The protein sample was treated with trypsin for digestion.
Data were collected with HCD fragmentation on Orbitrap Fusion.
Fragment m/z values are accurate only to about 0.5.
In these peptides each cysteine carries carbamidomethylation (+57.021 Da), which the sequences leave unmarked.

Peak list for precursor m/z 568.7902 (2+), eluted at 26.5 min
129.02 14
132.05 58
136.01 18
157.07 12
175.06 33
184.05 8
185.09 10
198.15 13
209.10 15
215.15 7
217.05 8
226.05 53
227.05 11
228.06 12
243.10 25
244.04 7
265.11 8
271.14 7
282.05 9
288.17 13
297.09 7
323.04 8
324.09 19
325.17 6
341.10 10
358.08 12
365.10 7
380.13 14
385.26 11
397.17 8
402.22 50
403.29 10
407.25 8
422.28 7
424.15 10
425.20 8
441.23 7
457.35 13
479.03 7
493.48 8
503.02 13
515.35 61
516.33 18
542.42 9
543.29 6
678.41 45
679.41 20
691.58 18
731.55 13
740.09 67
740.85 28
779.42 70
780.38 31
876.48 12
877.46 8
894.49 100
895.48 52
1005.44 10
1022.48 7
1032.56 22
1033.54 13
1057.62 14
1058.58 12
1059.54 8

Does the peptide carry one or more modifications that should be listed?
Negative.

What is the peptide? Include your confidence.
NQDTYINIR
ID confidence: 99%

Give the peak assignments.
894.49 [y7], 779.42 [y6], 515.35 [y4], 226.05 [b2-NH3], 895.48 [y7 13C], 402.22 [y3], 678.41 [y5], 175.06 [y1], 780.38 [y6 13C], 243.10 [b2], 679.41 [y5 13C], 516.33 [y4 13C], 136.01 [Imm-Y], 288.17 [y2], 358.08 [b3], 157.07 [y1-H2O], 876.48 [y7-H2O], 385.26 [y3-NH3], 403.29 [y3 13C], 341.10 [b3-NH3], 271.14 [y2-NH3], 441.23 [b4-H2O], 215.15 [a2], 1022.48 [y8]

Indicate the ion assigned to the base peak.
The m/z 894.49 peak is y7, meaning the last 7 residues (DTYINIR), charge 1+.

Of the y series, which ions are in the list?
y1, y2, y3, y4, y5, y6, y7 and y8.

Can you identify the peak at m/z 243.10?
m/z 243.10 corresponds to b2, i.e. the first 2 residues (NQ), charge 1+.